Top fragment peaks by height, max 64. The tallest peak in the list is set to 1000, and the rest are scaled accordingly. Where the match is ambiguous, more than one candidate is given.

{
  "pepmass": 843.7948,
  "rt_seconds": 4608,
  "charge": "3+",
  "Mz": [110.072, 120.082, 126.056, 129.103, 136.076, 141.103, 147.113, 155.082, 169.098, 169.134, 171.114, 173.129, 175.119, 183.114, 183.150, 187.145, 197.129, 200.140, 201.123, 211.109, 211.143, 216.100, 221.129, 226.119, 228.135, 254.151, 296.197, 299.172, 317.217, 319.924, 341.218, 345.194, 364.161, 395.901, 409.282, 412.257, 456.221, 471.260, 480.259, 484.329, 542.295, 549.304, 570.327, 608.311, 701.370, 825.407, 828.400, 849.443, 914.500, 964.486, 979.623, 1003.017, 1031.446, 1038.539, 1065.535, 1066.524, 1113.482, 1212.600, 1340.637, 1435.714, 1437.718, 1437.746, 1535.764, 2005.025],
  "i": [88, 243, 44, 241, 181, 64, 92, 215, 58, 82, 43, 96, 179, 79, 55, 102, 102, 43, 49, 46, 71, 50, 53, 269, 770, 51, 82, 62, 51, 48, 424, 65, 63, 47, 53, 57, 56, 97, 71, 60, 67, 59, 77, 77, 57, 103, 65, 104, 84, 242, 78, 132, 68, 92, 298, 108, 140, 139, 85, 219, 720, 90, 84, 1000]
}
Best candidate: INLIAPPLYVMTTSTPEKQDGLK
Certainty: very likely
Not ruled out: none in contention
Monoisotopic mass: 2528.3560 Da | Error: +2.6 ppm | Share of listed intensity explained: 42% | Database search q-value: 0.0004 | From protein: Eukaryotic translation initiation factor 2 subunit 1 (LOC726500, A0A7M7MLU6) | Protein positions: 226-248 | Organism: Apis mellifera
Explained peaks:
| m/z | ion |
|---|---|
| 147.11 | y1 |
| 317.22 | y3 |
| 914.50 | y8 |
| 1435.71 | y13 |
| 2005.03 | y18 |
| 1003.02 | y18²⁺ |
| 1038.54 | y19²⁺ |
| 228.14 | b2 |
| 341.22 | b3 |
| 129.10 | y1-H2O |
| 542.30 | y5-H2O |
| 211.11 | b2-NH3 |
| 200.14 | a2 |
| 412.26 | int. NLIA |
| 471.26 | int. PPLY |
| 570.33 | int. PPLYV |
| 701.37 | int. PPLYVM |
| 136.08 | immonium Y |

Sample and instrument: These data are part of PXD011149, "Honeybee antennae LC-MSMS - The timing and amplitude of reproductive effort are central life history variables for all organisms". The origin of the sample is Apis mellifera. Digestion: trypsin. Spectra were acquired on Q Exactive.